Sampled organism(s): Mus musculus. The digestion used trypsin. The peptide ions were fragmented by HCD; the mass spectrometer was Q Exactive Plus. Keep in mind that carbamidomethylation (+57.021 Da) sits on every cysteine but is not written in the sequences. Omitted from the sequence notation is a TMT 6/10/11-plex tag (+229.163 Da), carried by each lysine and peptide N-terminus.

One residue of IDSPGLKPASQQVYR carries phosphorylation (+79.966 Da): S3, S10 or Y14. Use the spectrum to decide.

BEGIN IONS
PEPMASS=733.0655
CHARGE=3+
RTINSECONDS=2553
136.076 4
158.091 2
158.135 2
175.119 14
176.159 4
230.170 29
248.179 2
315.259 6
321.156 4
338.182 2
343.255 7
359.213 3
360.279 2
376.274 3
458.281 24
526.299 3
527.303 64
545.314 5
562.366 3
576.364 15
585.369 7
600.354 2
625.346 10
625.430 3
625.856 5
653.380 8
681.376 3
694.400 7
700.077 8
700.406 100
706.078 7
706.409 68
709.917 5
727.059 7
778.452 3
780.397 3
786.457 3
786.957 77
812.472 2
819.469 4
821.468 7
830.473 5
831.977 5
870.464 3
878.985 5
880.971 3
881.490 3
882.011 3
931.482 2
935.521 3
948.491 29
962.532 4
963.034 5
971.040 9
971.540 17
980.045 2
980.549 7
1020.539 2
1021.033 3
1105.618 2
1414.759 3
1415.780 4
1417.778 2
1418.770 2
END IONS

Answer: S3 (IDS(ph)PGLKPASQQVYR). Agreement with b7²⁺ at 625.346, y12²⁺ at 786.957 and y8 at 948.491 is found for S3 but not for S10. Ion evidence (b7²⁺ at 625.346, y12²⁺ at 786.957 and y8 at 948.491) fits S3, not Y14.

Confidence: secure
Ion assignments: y1 = 175.119; y2 = 338.182; y6 = 780.397; y8 = 948.491; y9²⁺ = 653.380; y10²⁺ = 709.917; y12²⁺ = 786.957; y13²⁺ = 870.464; b1 = 343.255; b2 = 458.281; b7²⁺ = 625.346; b9 = 1417.778; b12²⁺ = 880.971; y1-NH3 = 158.091; y2-NH3 = 321.156; y12-NH3²⁺ = 778.452; y13-H3PO4²⁺ = 821.468; y14-H3PO4²⁺ = 878.985; b3-H3PO4 = 527.303; b5-H3PO4 = 681.376; b7-H3PO4²⁺ = 576.364; b12-H3PO4²⁺ = 831.977; a1 = 315.259; precursor-H3PO4³⁺ = 700.406; precursor-H2O³⁺ = 727.059; Y immonium = 136.076; intact tag = 230.170; b9+i = 1418.770